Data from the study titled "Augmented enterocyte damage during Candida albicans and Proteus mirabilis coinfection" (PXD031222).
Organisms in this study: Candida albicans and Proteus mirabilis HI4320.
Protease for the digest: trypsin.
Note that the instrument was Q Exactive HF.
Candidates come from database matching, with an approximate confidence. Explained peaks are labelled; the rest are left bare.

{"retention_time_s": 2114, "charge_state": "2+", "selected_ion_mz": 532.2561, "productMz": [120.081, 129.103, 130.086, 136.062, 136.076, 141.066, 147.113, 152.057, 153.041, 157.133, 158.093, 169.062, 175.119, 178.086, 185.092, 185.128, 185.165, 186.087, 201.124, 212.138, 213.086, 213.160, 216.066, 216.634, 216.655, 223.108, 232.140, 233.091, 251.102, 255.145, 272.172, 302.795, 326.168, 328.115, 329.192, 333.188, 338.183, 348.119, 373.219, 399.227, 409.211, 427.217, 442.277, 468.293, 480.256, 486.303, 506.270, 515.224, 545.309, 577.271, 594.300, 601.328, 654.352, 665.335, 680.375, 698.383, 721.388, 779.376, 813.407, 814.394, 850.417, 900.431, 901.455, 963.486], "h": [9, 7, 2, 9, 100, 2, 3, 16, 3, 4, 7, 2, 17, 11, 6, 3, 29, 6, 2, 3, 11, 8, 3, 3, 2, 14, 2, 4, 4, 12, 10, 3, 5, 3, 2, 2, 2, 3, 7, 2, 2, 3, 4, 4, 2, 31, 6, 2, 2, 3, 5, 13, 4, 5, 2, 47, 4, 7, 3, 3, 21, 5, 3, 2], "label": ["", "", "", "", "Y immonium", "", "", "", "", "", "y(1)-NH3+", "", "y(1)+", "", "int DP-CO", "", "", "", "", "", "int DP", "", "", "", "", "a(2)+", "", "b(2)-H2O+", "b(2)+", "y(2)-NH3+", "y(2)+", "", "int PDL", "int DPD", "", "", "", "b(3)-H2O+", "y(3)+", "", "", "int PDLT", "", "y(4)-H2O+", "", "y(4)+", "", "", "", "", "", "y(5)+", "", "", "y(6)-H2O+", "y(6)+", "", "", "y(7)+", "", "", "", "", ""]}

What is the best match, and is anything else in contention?
YSDPDLTPR
How sure: 99%
Alternatives: n/a
Probably mixed in: VIANANFTGR/2 at m/z 531.79, with b(2)+ 213.160, y(2)+ 232.140, y(3)+ 333.188, y(4)+ 480.256, y(5)+ 594.300, y(6)+ 665.335, y(7)+ 779.376, y(8)+ 850.417